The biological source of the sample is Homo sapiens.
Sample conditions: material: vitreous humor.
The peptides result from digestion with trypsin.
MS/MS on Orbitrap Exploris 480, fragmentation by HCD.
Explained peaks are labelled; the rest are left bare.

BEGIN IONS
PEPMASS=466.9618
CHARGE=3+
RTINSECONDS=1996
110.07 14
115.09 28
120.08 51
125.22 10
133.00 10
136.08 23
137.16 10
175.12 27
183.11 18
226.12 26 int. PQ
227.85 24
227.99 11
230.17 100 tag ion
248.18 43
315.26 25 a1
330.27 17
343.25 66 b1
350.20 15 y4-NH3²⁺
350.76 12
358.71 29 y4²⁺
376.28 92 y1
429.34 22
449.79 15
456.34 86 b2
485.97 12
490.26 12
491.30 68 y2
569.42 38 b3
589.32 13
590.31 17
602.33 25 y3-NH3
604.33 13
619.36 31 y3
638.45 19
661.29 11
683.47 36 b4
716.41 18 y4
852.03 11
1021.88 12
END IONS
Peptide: (tmt)-ILLNPQDK(tmt) (confident)
Modified residues: a TMT 6/10/11-plex tag on the N-terminus and a TMT 6/10/11-plex tag on K8
Calculated mass: 1397.8648 Da
Precursor error: -0.9 ppm
Share of listed intensity explained: 59%
Observed mass: 1397.864 Da
Residues the ladder does not order: none